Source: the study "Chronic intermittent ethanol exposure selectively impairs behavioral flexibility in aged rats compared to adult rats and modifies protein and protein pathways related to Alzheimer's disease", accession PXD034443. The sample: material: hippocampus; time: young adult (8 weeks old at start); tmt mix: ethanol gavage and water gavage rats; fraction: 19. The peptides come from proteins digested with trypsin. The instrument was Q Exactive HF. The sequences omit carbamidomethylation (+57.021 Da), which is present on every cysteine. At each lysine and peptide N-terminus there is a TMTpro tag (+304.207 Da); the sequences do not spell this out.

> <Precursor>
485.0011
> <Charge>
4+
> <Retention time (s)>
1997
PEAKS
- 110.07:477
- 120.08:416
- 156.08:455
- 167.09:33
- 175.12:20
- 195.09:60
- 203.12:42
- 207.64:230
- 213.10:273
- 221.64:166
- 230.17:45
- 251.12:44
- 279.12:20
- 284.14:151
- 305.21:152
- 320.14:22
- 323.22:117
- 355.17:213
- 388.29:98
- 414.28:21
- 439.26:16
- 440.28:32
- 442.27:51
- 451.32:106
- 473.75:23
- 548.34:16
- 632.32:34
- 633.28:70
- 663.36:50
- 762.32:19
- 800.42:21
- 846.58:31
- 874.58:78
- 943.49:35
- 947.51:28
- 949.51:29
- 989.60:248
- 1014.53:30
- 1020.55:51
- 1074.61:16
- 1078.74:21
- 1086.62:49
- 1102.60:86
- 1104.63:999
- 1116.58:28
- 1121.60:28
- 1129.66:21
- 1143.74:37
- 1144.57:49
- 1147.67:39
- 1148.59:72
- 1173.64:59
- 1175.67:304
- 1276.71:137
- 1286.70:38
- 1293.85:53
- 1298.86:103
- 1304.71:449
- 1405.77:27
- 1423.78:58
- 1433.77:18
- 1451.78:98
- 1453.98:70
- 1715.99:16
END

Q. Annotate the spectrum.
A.
156.08 y1
213.10 y2
284.14 y3
355.17 y4
633.28 y6
762.32 y7
442.27 b1
221.64 b1^2
874.58 b2
989.60 b3
1104.63 b4
1175.67 b5
1304.71 b6
1451.78 b7
195.09 y2-18
1086.62 b4-18
1286.70 b6-18
1433.77 b7-18
414.28 a1
846.58 a2
1147.67 a5
1276.71 a6
1423.78 a7
251.12 internal FM-28
279.12 internal FM
548.34 internal KD
663.36 internal KDD
110.07 imm H
120.08 imm F
305.21 whole tag

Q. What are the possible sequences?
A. HKDDAEFMAAGH (almost certain, 99%)

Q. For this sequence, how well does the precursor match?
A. The calculated m/z is 485.0012, so the error is -0.3 ppm.

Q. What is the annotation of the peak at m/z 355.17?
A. mz=355.17; ion=y4; description=the last 4 residues (AAGH), charge 1+

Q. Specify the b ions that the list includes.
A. b1, b2, b3, b4, b5, b6 and b7.